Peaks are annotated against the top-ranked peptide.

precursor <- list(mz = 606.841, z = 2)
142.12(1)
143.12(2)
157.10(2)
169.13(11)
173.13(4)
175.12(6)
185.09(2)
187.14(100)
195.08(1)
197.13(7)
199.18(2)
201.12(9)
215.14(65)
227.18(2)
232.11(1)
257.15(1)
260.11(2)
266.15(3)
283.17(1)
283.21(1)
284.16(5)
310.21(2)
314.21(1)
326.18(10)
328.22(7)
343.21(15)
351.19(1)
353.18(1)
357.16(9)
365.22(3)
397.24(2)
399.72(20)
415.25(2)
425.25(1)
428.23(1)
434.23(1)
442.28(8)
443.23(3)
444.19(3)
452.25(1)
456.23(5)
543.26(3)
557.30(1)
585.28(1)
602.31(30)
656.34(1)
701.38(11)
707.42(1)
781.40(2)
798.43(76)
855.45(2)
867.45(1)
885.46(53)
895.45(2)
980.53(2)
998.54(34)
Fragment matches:
m/z 175.12: y1
m/z 343.21: y3
m/z 442.28: y4
m/z 602.31: y5
m/z 701.38: y6
m/z 351.19: y6++
m/z 798.43: y7
m/z 399.72: y7++
m/z 885.46: y8
m/z 443.23: y8++
m/z 998.54: y9
m/z 215.14: b2
m/z 328.22: b3
m/z 415.25: b4
m/z 326.18: y3-NH3
m/z 425.25: y4-NH3
m/z 585.28: y5-NH3
m/z 781.40: y7-NH3
m/z 867.45: y8-H2O
m/z 434.23: y8-H2O++
m/z 980.53: y9-H2O
m/z 197.13: b2-H2O
m/z 310.21: b3-H2O
m/z 397.24: b4-H2O
m/z 187.14: a2
m/z 157.10: internal SP-CO
m/z 173.13: internal LS-CO
m/z 185.09: internal SP
m/z 199.18: internal LL-CO
m/z 201.12: internal LS
m/z 227.18: internal LL
m/z 232.11: internal VC(+57.02)-CO
m/z 260.11: internal VC(+57.02)
m/z 266.15: internal SPV-H2O
m/z 284.16: internal SPV
m/z 314.21: internal LLS
m/z 357.16: internal PVC(+57.02)
m/z 444.19: internal SPVC(+57.02)
m/z 456.23: internal PVC(+57.02)V
Match: TLLSPVC(+57.02)VPAR (very strong, 99%)
Mods: carbamidomethylation on C7; Theoretical neutral mass: 1211.6696 Da; Intensity explained: 93%; Backbone bonds with an ion: 8 of 10; Precursor neutral mass: 1211.667 Da; Order not fixed by the main ion series: T1-L2, P9-A10

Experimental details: Sample details: run type: standard. The technique used to fragment the peptides was HCD. Origin: chemical peptide synthesis.